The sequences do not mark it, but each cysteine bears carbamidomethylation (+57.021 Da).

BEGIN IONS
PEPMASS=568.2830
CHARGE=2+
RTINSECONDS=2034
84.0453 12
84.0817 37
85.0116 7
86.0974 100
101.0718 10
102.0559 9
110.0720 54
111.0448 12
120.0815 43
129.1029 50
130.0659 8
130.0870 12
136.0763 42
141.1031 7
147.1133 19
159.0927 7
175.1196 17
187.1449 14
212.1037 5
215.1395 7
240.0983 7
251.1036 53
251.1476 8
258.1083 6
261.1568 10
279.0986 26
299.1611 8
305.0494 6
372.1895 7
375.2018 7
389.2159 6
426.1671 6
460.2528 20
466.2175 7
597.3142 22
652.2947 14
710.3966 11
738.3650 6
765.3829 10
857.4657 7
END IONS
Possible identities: {"DYFLHAQGGK": "99%"}
Mods: none | Formula: C52H74N14O15 | Matched intensity: 77% | Backbone bonds with an ion: 7 of 9 | Observed mass: 1134.551 Da | Order taken from the database: D1-Y2
Peak annotations: 147.1133 -> y(1), 261.1568 -> y(3), 389.2159 -> y(4), 460.2528 -> y(5), 597.3142 -> y(6), 299.1611 -> y(6)++, 710.3966 -> y(7), 857.4657 -> y(8), 279.0986 -> b(2), 426.1671 -> b(3), 129.1029 -> y(1)-H2O, 130.0870 -> y(1)-NH3, 372.1895 -> y(4)-NH3, 251.1036 -> a(2), 84.0453 -> imm. Q-NH3, 84.0817 -> imm. K-NH3, 86.0974 -> imm. L/I, 101.0718 -> imm. Q, 110.0720 -> imm. H, 120.0815 -> imm. F, 136.0763 -> imm. Y

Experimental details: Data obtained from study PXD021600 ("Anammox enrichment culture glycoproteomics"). The study's record names Candidatus Kuenenia stuttgartensis and Candidatus Brocadia sapporoensis. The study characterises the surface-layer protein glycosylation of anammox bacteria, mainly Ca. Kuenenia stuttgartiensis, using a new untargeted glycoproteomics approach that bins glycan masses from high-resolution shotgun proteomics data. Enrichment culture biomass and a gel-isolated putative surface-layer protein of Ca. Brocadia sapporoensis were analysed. Conditions of this sample: material: enrichment culture biomass. The digest was prepared with trypsin. Instrument = Q Exactive; fragmentation = HCD.